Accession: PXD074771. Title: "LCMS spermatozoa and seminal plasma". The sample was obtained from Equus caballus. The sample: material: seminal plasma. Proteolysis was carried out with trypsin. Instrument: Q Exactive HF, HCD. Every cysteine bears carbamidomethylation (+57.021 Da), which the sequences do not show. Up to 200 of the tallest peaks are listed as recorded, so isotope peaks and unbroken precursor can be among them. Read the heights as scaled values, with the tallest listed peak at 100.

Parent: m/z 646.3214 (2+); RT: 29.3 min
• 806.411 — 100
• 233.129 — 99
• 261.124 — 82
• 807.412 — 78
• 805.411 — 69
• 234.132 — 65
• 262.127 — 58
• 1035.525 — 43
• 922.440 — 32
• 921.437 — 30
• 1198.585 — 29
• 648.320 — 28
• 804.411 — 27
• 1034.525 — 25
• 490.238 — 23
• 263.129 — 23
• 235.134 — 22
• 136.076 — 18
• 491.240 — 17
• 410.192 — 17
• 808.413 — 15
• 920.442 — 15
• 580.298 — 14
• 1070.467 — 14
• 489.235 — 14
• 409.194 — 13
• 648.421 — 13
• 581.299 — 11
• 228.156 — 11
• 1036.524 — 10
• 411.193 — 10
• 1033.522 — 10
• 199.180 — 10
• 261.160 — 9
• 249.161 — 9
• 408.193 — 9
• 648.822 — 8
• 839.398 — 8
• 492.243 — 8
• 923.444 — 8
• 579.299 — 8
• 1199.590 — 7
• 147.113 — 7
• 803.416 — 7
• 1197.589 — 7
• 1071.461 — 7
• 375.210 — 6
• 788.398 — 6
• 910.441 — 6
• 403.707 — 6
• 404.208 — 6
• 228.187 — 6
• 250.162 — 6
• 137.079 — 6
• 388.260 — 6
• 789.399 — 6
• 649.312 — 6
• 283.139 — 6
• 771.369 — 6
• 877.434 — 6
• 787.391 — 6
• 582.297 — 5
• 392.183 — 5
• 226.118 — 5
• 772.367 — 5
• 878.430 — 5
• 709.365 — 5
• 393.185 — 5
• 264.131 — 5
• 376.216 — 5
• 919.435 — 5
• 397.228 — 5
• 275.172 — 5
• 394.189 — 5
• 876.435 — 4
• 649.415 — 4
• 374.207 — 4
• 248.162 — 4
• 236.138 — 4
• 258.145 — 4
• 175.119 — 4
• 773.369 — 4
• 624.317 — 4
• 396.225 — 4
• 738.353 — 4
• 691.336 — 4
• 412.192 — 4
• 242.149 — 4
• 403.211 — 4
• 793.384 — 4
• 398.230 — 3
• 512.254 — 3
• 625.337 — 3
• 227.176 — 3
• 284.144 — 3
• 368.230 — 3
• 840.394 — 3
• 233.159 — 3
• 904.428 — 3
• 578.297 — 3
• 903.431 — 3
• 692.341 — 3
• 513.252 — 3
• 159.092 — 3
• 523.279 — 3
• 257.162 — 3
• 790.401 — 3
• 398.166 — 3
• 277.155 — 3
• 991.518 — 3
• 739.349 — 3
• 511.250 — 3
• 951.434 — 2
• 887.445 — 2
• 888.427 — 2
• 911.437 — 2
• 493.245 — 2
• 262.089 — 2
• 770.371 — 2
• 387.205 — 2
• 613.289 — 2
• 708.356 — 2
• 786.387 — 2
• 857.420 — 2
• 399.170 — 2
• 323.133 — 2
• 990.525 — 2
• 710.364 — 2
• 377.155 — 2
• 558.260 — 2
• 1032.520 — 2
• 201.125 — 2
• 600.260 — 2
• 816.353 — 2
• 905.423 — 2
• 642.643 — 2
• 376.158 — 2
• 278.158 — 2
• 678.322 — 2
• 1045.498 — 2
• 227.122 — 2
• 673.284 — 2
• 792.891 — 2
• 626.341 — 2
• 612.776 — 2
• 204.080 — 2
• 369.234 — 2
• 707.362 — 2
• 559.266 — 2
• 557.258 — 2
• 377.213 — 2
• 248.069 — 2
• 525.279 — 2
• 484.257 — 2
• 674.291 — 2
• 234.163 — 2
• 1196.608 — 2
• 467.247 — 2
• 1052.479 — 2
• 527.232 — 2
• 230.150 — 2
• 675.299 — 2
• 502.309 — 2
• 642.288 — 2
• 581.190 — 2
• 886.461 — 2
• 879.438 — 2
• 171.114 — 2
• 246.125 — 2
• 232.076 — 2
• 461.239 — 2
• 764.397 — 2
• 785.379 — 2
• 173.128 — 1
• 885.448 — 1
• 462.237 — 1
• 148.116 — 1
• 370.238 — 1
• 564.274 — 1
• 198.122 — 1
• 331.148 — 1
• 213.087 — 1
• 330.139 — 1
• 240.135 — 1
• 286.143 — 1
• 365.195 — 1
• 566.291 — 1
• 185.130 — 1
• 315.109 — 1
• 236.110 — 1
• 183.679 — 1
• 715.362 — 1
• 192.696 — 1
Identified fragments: 136.076 is Y immonium; 147.113 is y1; 148.116 is y1 isotope; 230.150 is y2-H2O; 233.129 is a2; 248.162 is y2; 261.124 is b2; 283.139 is internal PQG; 374.207 is b3; 392.183 is internal YID; 396.225 is internal PQGI; 398.166 is internal DPQG; 408.193 is y3; 461.239 is a4; 489.235 is b4; 578.297 is y5; 771.369 is b7; 772.367 is b7 isotope; 773.369 is b7 2nd isotope; 786.387 is y7-NH3; 803.416 is y7
Ranked matches: {"PYIDPQGICTK": "secure"}
Mods: only the fixed ones
Formula: C57H90N14O18S
Monoisotopic mass: 1290.6278 Da
Matched intensity: 18%
Protein: Kazal-like domain-containing protein (LOC106781639, A0A9L0SPG5)
Protein's organism: Equus caballus
Observed mass: 1290.628 Da